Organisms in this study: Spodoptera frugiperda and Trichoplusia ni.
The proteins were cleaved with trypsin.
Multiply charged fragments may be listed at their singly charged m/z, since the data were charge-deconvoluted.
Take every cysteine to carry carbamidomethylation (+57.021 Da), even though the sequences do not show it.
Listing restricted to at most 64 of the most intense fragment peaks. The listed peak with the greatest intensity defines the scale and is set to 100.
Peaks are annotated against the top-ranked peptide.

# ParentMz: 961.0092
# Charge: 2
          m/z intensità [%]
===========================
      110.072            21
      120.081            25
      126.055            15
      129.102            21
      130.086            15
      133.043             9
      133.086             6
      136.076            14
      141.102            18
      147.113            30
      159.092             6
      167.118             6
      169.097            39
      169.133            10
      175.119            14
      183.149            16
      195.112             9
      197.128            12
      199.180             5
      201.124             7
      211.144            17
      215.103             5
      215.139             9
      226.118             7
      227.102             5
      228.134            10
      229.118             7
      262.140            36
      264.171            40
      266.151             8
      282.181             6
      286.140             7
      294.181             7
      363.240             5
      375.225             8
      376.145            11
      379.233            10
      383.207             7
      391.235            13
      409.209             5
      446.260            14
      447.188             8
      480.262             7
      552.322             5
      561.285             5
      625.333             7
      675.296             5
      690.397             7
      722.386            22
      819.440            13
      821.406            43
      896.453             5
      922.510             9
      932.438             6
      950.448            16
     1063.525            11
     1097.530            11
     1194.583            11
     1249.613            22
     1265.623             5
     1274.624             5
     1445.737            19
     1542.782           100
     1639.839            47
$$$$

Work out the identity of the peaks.
147.113 = y1 +K | 262.140 = y2 +D | 375.225 = y3 +I | 446.260 = y4 +A | 561.285 = y5 +D | 821.406 = y7 +PY | 950.448 = y8 +E | 1063.525 = y9 +L | 1249.613 = y10 +W | 1445.737 = y12 +PV | 1542.782 = y13 +P | 1639.839 = y14 +P | 169.097 = b2 +AP | 282.181 = b3 +L | 379.233 = b4 +P | 129.102 = y1-H2O | 130.086 = y1-NH3 | 932.438 = y8-H2O | 264.171 = b3-H2O | 141.102 = a2 | 167.118 = internal PP-CO | 169.133 = internal PV-CO | 183.149 = internal PL-CO | 195.112 = internal PP | 197.128 = internal PV | 201.124 = internal ID-CO | 211.144 = internal PL | 227.102 = internal EP | 229.118 = internal ID | 294.181 = internal PPV | 383.207 = internal PVW | 391.235 = internal PPPV | 447.188 = internal PYDA | 480.262 = internal PPVW | 625.333 = internal PVWLE | 675.296 = internal PYDAID | 690.397 = internal PPPVWL | 722.386 = internal PPVWLE | 136.076 = imm. Y | 159.092 = imm. W

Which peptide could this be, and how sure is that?
* APLPPPVWLEPYDAIDK	0.99

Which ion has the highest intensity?
The peak at m/z 1542.782 belongs to y13, i.e. the last 13 residues (PPVWLEPYDAIDK), charge 1+.

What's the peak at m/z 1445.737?
m/z 1445.737 is due to y12, that is, the last 12 residues (PVWLEPYDAIDK), charge 1+.

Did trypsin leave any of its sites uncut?
No, none.

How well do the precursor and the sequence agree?
The calculated value is m/z 961.0089, and the resulting error is +0.3 ppm.